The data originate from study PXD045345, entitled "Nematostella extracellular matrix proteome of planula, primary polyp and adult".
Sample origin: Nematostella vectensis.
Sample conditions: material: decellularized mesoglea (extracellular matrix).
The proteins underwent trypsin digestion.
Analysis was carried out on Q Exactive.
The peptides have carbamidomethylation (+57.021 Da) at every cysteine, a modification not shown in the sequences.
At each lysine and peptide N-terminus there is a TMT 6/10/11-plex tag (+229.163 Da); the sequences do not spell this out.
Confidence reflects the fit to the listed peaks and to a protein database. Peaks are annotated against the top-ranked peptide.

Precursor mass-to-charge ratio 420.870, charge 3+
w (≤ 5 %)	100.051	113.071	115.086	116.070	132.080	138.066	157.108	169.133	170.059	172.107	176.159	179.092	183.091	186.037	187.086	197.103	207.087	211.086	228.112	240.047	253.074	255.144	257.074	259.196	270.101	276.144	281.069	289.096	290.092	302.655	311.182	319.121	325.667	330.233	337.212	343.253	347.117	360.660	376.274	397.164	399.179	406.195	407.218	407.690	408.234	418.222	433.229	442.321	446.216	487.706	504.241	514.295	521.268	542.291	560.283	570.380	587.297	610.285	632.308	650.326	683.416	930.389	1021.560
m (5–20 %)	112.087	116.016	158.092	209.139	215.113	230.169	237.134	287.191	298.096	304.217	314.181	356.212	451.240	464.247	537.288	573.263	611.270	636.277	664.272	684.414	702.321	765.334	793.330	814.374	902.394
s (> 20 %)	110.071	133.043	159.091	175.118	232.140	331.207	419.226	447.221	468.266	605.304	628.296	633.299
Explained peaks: 175.118 y1 +R, 232.140 y2 +G, 331.207 y3 +V, 468.266 y4 +H, 628.296 y5 +C, 814.374 y6 +W, 407.690 y6^2, 487.706 y7^2 +C, 287.191 b1 +G, 447.221 b2 +C, 633.299 b3 +W, 793.330 b4 +C, 930.389 b5 +H, 157.108 y1-H2O, 158.092 y1-NH3, 215.113 y2-NH3, 314.181 y3-NH3, 451.240 y4-NH3, 611.270 y5-NH3, 399.179 y6-NH3^2, 259.196 a1, 419.226 a2, 605.304 a3, 765.334 a4, 902.394 a5, 209.139 int HV-CO, 237.134 int HV, 270.101 int CH-CO, 298.096 int CH, 319.121 int CW-CO, 347.117 int CW, 397.164 int CHV, 110.071 immonium H, 112.087 immonium R-NH3, 133.043 immonium C(cam), 159.091 immonium W, 230.169 whole tag
Peptide call: GCWCHVGR (99%)
Modified residues: only the fixed ones
Formula: C50[13C]4H82N17[15N]O13S2
Share of listed intensity explained: 81%
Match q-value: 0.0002
Species: Nematostella vectensis
Measured neutral mass: 1259.588 Da
Order not fixed by the main ion series: none